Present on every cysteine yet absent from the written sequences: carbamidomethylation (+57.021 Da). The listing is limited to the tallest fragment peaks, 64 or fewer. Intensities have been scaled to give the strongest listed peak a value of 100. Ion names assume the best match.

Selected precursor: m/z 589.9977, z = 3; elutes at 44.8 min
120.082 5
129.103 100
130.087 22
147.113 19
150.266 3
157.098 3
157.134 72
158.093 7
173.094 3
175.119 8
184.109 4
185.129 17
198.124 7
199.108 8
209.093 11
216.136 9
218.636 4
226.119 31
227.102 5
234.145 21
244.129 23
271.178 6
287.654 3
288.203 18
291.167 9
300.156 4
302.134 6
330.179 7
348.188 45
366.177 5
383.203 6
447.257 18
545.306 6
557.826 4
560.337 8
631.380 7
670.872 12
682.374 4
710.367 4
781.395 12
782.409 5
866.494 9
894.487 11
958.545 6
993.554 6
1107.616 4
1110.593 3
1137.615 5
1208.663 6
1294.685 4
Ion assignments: y1 +K = 147.11; y2 +S = 234.15; y3 +G = 291.17; y4 +G = 348.19; y5 +V = 447.26; y6 +I = 560.34; y7 +A = 631.38; y10 +PMV = 958.55; y11++ +R = 557.83; y13++ +PE = 670.87; b2 +AL = 185.13; b3 +D = 300.16; b10 = 1137.62; y1-H2O = 129.10; y1-NH3 = 130.09; y2-H2O = 216.14; y4-H2O = 330.18; a2 = 157.13; int. VG = 157.10; int. PE-CO = 199.11; int. PE-H2O = 209.09; int. PE = 227.10; int. DK = 244.13; int. PER = 383.20; int. PERPMV = 710.37
Match: ALDKPERPMVAIVGGSK, 0.99
Modified residues: none
Elemental formula: C77H134N22O23S
Share of listed intensity explained: 71%
Cleavages seen: 12 of 16
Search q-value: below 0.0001
Protein: Phosphoglycerate kinase (pgk, B4EUH8)
Position in protein: 177-193
Precursor neutral mass: 1766.971 Da
Residues the ladder does not order: A1-L2, P5-E6, P8-V10

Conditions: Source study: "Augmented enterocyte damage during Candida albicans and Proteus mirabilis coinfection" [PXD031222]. Organisms in this study: Candida albicans and Proteus mirabilis HI4320. Recorded for this sample: strain: HI4320; medium: KBM cell culture medium; treatment: none (unconditioned medium); time: 5 h. Digestion of the proteins employed trypsin. Tandem mass spectra were obtained on Q Exactive HF.